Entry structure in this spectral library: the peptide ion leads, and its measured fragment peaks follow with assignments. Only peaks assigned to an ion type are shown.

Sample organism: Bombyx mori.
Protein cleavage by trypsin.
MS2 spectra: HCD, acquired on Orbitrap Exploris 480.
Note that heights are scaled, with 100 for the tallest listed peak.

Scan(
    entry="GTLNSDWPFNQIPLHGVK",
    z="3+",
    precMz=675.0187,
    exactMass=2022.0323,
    mz_values=np.array([1249.712,1152.661,1005.586,891.556,874.517,763.494,756.332,718.397,709.887,650.401,625.359,553.344,504.297,503.193,487.231,440.265,430.196,405.225,359.172,348.204,325.704,317.111,303.205,254.151,245.130,243.108,228.136,217.135,215.140,211.145,202.083,187.144,183.150,159.093,159.077]),
    intensity_values=np.array([32,10,19,6,5,18,7,8,4,100,24,4,11,5,13,18,4,8,13,5,7,11,14,20,8,6,10,14,4,7,16,7,6,39,12]),
    assignment=["y11","y10","y9","y8","y8-NH3","y7","b7-H2O","y12^2","y12-NH3^2","y6","y11^2","y5","int(PLHGV)","int(NSDW)","int(PFNQ)","y4","int(LNSD)","int(PLHG)","int(PFN)","int(PLH)","y6^2","int(NSD)","y3","b3-H2O","int(PF)","int(NQ)","int(LN)","int(PF-CO)","int(TL)","int(IP)","int(NS)","int(TL-CO)","int(IP-CO)","Imm-W","b2"]
)
ID confidence: very high

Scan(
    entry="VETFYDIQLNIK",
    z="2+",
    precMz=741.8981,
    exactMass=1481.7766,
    mz_values=np.array([1254.677,1153.630,1006.560,843.496,728.469,615.388,598.362,527.213,520.240,487.326,469.277,459.227,426.167,392.184,374.243,356.193,330.167,312.156,260.198,249.125,242.151,229.119,228.135,221.129,201.124,200.140]),
    intensity_values=np.array([32,26,77,52,30,24,11,11,8,28,7,8,11,6,28,8,28,31,20,20,13,100,11,60,90,11]),
    assignment=["y10","y9","y8","y7","y6","y5","y5-NH3","int(TFYD)","int(YDIQ)","y4","int(IQLN)","b4-H2O","int(FYD)","int(YDI)","y3","int(QLN)","b3","b3-H2O","y2","int(TF)","int(IQ)","b2","int(LN)","int(TF-CO)","a2","int(LN-CO)"]
)
ID confidence: very high